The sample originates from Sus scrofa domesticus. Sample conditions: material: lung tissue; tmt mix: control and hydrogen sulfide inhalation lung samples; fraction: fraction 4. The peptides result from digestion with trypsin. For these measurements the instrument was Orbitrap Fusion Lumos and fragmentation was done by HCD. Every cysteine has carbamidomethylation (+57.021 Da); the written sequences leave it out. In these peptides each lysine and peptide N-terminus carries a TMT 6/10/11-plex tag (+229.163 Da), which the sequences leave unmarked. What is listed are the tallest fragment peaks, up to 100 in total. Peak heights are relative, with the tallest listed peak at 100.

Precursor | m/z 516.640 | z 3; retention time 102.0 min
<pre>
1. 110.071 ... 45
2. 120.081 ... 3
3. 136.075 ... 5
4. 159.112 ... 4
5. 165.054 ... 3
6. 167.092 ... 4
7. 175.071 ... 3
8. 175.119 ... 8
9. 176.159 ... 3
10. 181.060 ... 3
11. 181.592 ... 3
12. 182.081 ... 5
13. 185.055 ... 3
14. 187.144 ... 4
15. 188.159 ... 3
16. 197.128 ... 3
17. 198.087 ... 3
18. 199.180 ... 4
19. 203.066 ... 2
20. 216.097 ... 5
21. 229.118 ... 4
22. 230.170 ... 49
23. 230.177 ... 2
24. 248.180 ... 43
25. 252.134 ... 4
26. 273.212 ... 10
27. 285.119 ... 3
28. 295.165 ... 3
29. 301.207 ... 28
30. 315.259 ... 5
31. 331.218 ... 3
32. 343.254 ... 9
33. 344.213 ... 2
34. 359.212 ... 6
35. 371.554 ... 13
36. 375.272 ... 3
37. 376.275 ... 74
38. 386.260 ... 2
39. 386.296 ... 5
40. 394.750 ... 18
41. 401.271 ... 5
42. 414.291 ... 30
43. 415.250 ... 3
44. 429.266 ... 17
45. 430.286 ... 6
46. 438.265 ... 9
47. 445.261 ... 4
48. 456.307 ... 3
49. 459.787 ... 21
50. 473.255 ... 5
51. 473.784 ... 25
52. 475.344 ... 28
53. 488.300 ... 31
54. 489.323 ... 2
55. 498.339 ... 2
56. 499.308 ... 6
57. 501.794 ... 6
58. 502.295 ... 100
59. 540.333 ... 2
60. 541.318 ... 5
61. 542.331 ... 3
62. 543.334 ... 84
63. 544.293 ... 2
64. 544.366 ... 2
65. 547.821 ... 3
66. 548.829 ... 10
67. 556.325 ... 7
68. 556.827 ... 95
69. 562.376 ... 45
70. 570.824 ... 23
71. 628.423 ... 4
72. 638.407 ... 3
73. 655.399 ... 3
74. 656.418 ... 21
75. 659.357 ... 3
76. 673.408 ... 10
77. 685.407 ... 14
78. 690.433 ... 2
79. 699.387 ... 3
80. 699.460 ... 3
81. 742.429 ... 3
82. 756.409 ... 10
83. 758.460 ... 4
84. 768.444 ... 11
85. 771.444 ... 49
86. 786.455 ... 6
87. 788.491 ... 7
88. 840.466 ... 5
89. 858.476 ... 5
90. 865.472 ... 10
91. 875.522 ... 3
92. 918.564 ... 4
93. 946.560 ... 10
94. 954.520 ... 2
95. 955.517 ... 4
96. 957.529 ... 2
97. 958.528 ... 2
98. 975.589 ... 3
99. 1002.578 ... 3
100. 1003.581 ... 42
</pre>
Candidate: ALELDSQSVK
Conf.: very strong
Matched intensity: 37%; Bonds covered: 9 of 9; Protein match: E3 ubiquitin-protein ligase CHIP (STUB1, A0A4X1SS64); Protein positions: 86-95; Precursor neutral mass: 1546.898 Da; Order taken from the database: none
What each peak is:
m/z 230.17: whole tag
m/z 273.21: a1
m/z 301.21: b1
m/z 376.28: y1
m/z 386.30: a2
m/z 414.29: b2
m/z 475.34: y2
m/z 543.33: b3
m/z 544.37: y3-H2O
m/z 562.38: y3
m/z 628.42: a4
m/z 638.41: b4-H2O
m/z 656.42: b4
m/z 673.41: y4-NH3
m/z 690.43: y4
m/z 771.44: b5
m/z 840.47: b6-H2O
m/z 858.48: b6